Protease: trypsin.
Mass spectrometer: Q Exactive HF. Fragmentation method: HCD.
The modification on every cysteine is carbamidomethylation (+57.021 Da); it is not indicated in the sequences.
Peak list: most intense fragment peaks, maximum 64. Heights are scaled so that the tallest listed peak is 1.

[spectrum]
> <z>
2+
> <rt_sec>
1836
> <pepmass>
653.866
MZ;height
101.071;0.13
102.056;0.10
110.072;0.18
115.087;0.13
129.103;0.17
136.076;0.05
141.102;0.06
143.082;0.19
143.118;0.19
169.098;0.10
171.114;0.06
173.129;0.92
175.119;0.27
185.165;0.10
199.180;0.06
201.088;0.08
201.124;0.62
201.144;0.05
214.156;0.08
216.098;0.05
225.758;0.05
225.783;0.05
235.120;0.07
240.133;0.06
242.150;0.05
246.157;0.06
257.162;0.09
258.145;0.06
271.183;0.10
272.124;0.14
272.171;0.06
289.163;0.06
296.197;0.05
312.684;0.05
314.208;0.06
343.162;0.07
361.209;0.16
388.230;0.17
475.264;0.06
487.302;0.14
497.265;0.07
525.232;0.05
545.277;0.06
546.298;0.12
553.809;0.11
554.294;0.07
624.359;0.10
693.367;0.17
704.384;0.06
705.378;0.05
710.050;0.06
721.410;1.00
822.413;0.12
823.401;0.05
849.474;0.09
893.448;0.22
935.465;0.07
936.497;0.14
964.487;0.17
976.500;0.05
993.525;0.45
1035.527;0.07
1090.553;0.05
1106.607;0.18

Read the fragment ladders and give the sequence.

Neutral precursor mass: 1305.717 Da, from m/z 653.866 at charge 2+.

y ions, from the C-terminus, starting at water plus a proton (19.018):
y1 175.119: +156.101 = R
y2 289.163: +114.044 = N
y3 388.230: +99.067 = V
y4 487.302: +99.072 = V
y5 624.359: +137.057 = H
y6 721.410: +97.051 = P
y7 849.474: +128.064 = Q
y8 936.497: +87.023 = S
y9 993.525: +57.028 = G
y10 1106.607: +113.082 = L/I
Subtract the last y ion from the whole peptide (MH+): 200.12 = a mass that would fit L/I + S, or T + V

The b series goes from the N-terminus, and its starting value is a proton (1.007):
b2 201.124: +200.117 = a mass that would fit L/I + S, or T + V
b3 314.208: +113.084 = L/I

Together the steps give [200.117 Da]LGSQPHVVNR, with each open stretch written as its mass. Any L could be I.

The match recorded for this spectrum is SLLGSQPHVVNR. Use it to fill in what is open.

200.117: SL, 200.116 by calculation
The peptide's calculated mass is 1305.715 Da.

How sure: almost certain, 99%
Interpreted peaks: 101.071 is imm. Q | 110.072 is imm. H | 143.118 is int LG-CO | 171.114 is int LG | 173.129 is a2 | 175.119 is y1 | 201.124 is b2 | 216.098 is int SQ | 235.120 is int PH | 240.133 is int LGS-H2O | 258.145 is int LGS | 289.163 is y2 | 296.197 is b3-H2O | 314.208 is b3 | 361.209 is y6^2 | 388.230 is y3 | 487.302 is y4 | 497.265 is y9^2 | 553.809 is y10^2 | 624.359 is y5 | 704.384 is y6-NH3 | 721.410 is y6 | 849.474 is y7 | 936.497 is y8 | 976.500 is y9-NH3 | 993.525 is y9 | 1106.607 is y10